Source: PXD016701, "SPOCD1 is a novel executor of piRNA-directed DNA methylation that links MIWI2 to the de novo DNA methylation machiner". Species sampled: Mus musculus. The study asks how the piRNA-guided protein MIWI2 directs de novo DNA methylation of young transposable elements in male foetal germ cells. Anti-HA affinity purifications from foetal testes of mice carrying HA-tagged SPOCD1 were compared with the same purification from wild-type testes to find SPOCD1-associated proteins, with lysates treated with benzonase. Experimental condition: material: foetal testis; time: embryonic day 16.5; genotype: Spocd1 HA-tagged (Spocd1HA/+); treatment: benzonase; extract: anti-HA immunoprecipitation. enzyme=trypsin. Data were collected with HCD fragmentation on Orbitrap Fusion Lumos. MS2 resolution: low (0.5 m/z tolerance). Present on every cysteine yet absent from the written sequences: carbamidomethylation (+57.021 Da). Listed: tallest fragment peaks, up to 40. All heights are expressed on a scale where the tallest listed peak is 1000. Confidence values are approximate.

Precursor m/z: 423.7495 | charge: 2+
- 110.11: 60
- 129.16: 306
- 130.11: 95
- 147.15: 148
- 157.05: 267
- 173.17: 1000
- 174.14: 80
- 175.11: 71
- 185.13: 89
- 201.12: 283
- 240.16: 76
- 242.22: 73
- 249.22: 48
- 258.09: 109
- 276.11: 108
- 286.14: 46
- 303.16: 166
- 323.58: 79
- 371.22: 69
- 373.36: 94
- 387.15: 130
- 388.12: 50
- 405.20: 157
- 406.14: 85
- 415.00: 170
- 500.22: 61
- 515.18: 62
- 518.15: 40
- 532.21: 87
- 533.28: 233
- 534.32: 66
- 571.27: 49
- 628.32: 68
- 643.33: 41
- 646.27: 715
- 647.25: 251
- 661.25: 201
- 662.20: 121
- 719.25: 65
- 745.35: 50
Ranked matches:
1) TVIKEEK | very strong
PTMs: none | Formula: C37H67N9O13 | Calculated monoisotopic mass: 845.4858 Da | Error: -1.6 ppm | Share of listed intensity explained: 67% | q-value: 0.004 | Protein's organism: Mus musculus | Precursor neutral mass: 845.484 Da
Fragment ions:
m/z 147.15: y1
m/z 276.11: y2
m/z 405.20: y3
m/z 533.28: y4
m/z 646.27: y5
m/z 745.35: y6
m/z 373.36: y6²⁺
m/z 201.12: b2
m/z 571.27: b5
m/z 129.16: y1-H2O
m/z 387.15: y3-H2O
m/z 515.18: y4-H2O
m/z 628.32: y5-H2O
m/z 173.17: a2
m/z 258.09: y2-H2O or y4-H2O²⁺
m/z 415.00: p-H2O²⁺
m/z 534.32: y4 13C
m/z 647.25: y5 13C